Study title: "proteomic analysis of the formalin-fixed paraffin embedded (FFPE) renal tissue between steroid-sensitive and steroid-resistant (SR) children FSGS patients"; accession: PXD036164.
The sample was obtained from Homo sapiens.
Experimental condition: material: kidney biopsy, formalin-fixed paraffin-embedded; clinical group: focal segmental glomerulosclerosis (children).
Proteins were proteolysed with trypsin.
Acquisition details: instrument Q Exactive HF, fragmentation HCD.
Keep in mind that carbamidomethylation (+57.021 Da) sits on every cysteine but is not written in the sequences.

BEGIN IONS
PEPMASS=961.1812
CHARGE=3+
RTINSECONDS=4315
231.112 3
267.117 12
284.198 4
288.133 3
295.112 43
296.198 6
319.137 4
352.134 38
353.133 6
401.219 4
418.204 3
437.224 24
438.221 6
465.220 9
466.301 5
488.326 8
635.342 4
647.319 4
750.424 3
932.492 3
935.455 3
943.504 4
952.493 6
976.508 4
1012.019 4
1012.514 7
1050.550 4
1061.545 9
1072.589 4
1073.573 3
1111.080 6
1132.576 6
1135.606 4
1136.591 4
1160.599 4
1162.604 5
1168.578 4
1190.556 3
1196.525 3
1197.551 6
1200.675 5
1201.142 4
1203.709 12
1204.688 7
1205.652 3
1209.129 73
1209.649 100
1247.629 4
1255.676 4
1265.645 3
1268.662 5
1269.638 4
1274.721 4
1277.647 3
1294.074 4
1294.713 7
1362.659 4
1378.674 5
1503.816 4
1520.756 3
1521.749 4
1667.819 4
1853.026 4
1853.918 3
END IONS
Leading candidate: M(+15.99)FGIPVVVAVNAFK(+14.02)TDTESELDLISR (medium, 80%); another sequence or form (very low, 20%)
Assignments: 488.326 (y4) | 932.492 (y8) | 1061.545 (y9) | 1162.604 (y10) | 1277.647 (y11) | 1378.674 (y12) | 1520.756 (y13) | 1667.819 (y14) | 976.508 (y17(2+)) | 1012.019 (y18(2+)) | 1111.080 (y20(2+)) | 1209.129 (y22(2+)) | 295.112 (b2) | 352.134 (b3) | 465.220 (b4) | 1503.816 (b14) | 231.112 (b2-CH4SO) | 288.133 (b3-CH4SO) | 401.219 (b4-CH4SO) | 267.117 (a2) | 437.224 (a4) | 296.198 (int. PVV) | 466.301 (int. PVVVA) | 1012.514 (y18(2+) M+1) | 1521.749 (y13 M+1)